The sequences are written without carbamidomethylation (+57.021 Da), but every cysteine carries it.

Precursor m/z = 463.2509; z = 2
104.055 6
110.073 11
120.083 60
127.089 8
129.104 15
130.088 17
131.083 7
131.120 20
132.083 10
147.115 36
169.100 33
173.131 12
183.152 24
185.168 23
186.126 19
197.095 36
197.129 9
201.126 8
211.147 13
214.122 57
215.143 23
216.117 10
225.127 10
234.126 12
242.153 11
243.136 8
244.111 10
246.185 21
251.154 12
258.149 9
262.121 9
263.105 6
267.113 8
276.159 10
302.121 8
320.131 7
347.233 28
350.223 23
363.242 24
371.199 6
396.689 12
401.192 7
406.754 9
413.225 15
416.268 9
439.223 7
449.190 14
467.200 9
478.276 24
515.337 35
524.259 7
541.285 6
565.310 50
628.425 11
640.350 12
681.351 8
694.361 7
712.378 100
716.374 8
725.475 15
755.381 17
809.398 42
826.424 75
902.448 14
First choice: VNFSMTVK
How sure: 0.99
Chemical formula: C41H68N10O12S
Theoretical neutral mass: 924.4739 Da
Error: +14.4 ppm
Share of listed intensity explained: 55%
Cleavages seen: 7 of 7
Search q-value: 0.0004
Measured neutral mass: 924.487 Da
Order taken from the database: none
Peak annotations: 712.378 y6, 826.424 y7, 120.083 Imm-F, 214.122 b2, 565.310 y5, 809.398 y7-NH3, 147.115 y1, 197.095 b2-NH3, 347.233 y3, 478.276 y4, 246.185 y2, 186.126 a2, 130.088 y1-NH3, 129.104 y1-H2O, 173.131 internal-TV-CO, 234.126 internal-NF-CO, 262.121 internal-NF, 467.200 internal-FSMT, 201.126 internal-TV, 302.121 internal-SMT-H2O, 320.131 internal-SMT, 104.055 Imm-M
Looks chimeric with: LQELFDVQHEK/3 at m/z 462.58, with 242.153 b2, 276.159 y2, 371.199 b3, 640.350 y5, 755.381 y6, 902.448 y7

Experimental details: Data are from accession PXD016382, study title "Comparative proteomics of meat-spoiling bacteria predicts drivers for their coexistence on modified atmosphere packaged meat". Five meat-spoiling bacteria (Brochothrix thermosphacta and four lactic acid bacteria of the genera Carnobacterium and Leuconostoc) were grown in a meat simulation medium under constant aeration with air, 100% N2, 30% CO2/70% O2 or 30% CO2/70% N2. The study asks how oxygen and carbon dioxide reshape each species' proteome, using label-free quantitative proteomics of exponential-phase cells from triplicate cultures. Sample details: material: bacterial cells; medium: meat simulation medium; time: exponential growth phase. Digestion was done with trypsin. MS2 spectra: HCD, acquired on Q Exactive HF-X.